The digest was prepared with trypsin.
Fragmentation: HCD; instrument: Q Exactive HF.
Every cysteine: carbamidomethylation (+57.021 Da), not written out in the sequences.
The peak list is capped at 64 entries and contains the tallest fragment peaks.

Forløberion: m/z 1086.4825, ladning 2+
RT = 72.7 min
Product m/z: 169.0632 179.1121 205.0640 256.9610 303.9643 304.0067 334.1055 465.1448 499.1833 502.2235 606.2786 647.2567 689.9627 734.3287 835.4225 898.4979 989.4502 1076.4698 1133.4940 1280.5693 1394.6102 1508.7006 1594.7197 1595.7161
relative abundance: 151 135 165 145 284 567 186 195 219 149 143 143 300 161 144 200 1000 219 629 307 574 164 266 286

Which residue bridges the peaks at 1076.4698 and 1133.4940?
For a gap of 57.0242, the match is glycine (G), with residue mass 57.0215.

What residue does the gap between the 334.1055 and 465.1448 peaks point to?
A gap of 131.0393 fits methionine (M), residue mass 131.0405.

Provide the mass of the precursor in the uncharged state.
By the relation M = (m/z − 1.00728) × 2, M is 2170.950 Da.

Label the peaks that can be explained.
989.45 y9; 1133.49 y11; 1394.61 y13; 1280.57 b12; 1595.72 y15 M+1; 1594.72 y15; 1076.47 y10; 465.14 b4; 334.11 b3; 205.06 b2; 734.33 y6; 647.26 b6-18; 606.28 y5

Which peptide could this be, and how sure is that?
GM[Oxidation]EMLSINFGSPSAQEDSQK
Probability correct: 0.98

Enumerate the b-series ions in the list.
b2, b3, b4 and b12.